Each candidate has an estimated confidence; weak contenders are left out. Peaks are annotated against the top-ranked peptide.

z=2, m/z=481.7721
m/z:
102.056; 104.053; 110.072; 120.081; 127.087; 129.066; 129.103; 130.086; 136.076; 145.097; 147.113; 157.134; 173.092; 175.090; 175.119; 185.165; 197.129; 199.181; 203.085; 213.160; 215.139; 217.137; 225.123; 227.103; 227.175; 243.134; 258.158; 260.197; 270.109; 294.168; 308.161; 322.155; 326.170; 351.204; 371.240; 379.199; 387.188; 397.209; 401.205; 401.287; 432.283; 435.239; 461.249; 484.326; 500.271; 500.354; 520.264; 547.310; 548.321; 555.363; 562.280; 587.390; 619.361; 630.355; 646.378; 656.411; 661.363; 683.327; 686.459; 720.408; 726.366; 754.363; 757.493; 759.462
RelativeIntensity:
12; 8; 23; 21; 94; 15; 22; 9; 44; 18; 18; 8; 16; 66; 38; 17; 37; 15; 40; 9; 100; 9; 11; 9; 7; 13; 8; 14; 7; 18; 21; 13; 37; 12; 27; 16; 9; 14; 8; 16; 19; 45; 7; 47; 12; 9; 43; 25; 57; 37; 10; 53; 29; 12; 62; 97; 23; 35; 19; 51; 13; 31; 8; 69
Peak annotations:
m/z 175.119: y1 +R
m/z 322.155: y2 +M(ox)
m/z 435.239: y3 +I
m/z 548.321: y4 +L
m/z 619.361: y5 +A
m/z 720.408: y6 +T
m/z 243.134: b2 +EI
m/z 258.158: y2-CH4SO
m/z 371.240: y3-CH4SO
m/z 484.326: y4-CH4SO
m/z 555.363: y5-CH4SO
m/z 656.411: y6-CH4SO
m/z 225.123: b2-H2O
m/z 326.170: b3-H2O
m/z 397.209: b4-H2O
m/z 102.056: a1
m/z 215.139: a2
m/z 104.053: imm M
Sequence: EITALIM(ox)R
Confidence: confident
Elemental formula: C41H75N11O13S
Calculated mass: 961.5267 Da
Share of listed intensity explained: 38%
Cleavages seen: 6 of 7
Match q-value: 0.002
Protein match: U-box domain-containing protein (Tb03.25B21.20, Q57XK6)
Residues: 596-603

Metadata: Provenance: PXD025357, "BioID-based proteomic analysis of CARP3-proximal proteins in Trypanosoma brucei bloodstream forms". The biological source of the sample is Trypanosoma brucei. Sample conditions: material: cells; time: bloodstream form. Digestion was done with trypsin. Data acquired on Q Exactive. Charge deconvolution was applied to those fragments whose charge was readable.